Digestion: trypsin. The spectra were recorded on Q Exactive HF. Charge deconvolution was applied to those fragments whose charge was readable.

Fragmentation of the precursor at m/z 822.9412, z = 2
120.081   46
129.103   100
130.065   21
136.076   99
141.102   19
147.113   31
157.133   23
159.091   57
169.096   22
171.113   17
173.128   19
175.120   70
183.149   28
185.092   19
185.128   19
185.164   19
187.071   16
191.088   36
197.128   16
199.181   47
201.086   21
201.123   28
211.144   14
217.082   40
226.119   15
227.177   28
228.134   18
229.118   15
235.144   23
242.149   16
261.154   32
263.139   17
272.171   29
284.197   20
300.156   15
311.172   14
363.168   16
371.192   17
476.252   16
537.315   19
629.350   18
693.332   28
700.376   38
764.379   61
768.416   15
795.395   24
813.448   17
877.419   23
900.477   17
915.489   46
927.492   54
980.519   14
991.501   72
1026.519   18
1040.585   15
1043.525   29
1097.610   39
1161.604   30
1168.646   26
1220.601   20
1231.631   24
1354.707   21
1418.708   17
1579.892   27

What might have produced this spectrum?
ILGEAGINIAGM[Oxidation]QVSR, near certain, 99%

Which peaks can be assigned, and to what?
- y1, 175.120
- y6, 693.332
- y7, 764.379
- y9, 991.501
- y11, 1161.604
- y14, 1418.708
- b2, 227.177
- b3, 284.197
- b8, 768.416
- y7-CH4SO, 700.376
- y10-CH4SO, 1040.585
- y11-CH4SO, 1097.610
- y12-CH4SO, 1168.646
- y14-CH4SO, 1354.707
- a2, 199.181
- internal-AGI, 242.149
- internal-LGE, 300.156
- internal-LGEA, 371.192

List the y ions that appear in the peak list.
y1, y6, y7, y9, y11 and y14.

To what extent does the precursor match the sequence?
The calculated m/z is 822.9405, so the error is +0.8 ppm.

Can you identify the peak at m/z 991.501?
At m/z 991.501: y9, corresponding to the last 9 residues (NIAGMQVSR), charge 1+.